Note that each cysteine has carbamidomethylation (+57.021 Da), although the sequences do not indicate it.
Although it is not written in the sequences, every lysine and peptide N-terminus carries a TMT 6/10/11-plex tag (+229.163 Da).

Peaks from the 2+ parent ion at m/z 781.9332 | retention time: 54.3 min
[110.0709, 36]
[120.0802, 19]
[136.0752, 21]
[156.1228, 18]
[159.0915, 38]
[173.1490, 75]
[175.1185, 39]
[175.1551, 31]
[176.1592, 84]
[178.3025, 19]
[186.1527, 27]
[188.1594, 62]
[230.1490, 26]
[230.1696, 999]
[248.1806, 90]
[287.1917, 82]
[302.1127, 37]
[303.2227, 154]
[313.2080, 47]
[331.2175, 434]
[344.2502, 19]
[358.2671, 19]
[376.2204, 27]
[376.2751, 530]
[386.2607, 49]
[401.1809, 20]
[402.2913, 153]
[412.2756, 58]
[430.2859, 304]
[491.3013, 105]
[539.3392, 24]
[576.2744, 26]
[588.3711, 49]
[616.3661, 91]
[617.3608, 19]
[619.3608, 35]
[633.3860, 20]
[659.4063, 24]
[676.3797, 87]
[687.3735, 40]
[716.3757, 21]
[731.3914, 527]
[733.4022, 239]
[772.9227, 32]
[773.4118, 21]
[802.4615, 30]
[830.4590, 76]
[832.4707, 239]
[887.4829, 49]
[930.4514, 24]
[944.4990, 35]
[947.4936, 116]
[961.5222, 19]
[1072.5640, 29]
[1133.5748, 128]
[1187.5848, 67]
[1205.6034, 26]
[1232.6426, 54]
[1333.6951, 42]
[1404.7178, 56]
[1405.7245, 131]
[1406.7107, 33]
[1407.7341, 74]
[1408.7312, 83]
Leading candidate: TVWDVGGQDK (0.99)
Theoretical neutral mass: 1561.8506 Da | Precursor mass error: +0.8 ppm | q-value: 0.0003 | Peptide ends: one end was not made by the enzyme
What each peak is: 376.2751 y1; 491.3013 y2; 619.3608 y3; 676.3797 y4; 733.4022 y5; 832.4707 y6; 947.4936 y7; 1133.5748 y8; 1232.6426 y9; 331.2175 b1; 430.2859 b2; 616.3661 b3; 731.3914 b4; 830.4590 b5; 887.4829 b6; 944.4990 b7; 1072.5640 b8; 1187.5848 b9; 358.2671 y1-18; 716.3757 y5-17; 412.2756 b2-18; 303.2227 a1; 402.2913 a2; 588.3711 a3; 802.4615 a5; 772.9227 precursor-18^2; 773.4118 precursor-17^2; 302.1127 int(WD); 401.1809 int(VWD); 159.0915 immonium W; 230.1696 cleaved tag

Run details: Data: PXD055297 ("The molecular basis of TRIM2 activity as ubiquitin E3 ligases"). The study covers Homo sapiens and Mus musculus. The sample: method: TMT isobaric labelling, high pH reversed-phase fractionation, nanoLC-MS/MS DDA; fraction: fraction 3. The enzyme used for digestion was trypsin. Ions fragmented via HCD.